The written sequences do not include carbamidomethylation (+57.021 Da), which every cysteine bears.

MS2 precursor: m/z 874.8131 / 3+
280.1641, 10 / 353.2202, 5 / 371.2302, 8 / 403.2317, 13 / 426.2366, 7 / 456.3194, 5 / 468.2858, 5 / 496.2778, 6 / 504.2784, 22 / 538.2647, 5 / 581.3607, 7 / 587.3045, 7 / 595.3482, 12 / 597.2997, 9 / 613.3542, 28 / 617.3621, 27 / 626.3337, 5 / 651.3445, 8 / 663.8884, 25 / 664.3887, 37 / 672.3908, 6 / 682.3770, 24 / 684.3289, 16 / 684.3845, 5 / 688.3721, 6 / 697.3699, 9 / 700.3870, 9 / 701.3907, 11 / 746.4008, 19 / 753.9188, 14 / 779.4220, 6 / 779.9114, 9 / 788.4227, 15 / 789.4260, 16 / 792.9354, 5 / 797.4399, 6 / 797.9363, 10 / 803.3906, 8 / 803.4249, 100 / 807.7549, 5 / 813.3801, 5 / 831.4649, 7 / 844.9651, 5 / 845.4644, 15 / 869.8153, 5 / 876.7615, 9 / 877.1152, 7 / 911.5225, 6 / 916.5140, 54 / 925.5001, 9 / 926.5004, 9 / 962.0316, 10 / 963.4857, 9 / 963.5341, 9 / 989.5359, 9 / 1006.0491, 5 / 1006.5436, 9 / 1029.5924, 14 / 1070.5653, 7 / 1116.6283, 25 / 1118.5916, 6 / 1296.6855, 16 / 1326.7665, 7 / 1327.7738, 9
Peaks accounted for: b4-H2O 353.2202 | b4 371.2302 | y3 403.2317 | int SPQL 426.2366 | y4 504.2784 | b6-H2O 595.3482 | int PQLSGN 597.2997 | b6 613.3542 | y5 617.3621 | y12²⁺ 663.8884 | y12²⁺ isotope 664.3887 | a7 672.3908 | b7-H2O 682.3770 | b7 700.3870 | y6 746.4008 | b8-H2O 779.4220 | y15²⁺ 792.9354 | b8 797.4399 | y7 803.4249 | y8 916.5140 | b9 925.5001 | b9 isotope 926.5004 | y18²⁺ 962.0316 | y9 1029.5924 | y10 1116.6283 | b13 1296.6855 | y12 1326.7665 | y12 isotope 1327.7738
Leading candidate: VALSLESPQLSGNPLSIIGELTIDR
Chance of being right: 0.99
Monoisotopic mass: 2621.4276 Da | Precursor mass error: -3.9 ppm | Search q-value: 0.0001 | Precursor neutral mass: 2621.417 Da

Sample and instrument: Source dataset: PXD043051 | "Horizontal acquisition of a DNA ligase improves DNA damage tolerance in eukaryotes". The sample was prepared from Adineta vaga. Sample details: material: whole animal soluble protein extract. The protease used was trypsin. MS used: timsTOF Pro.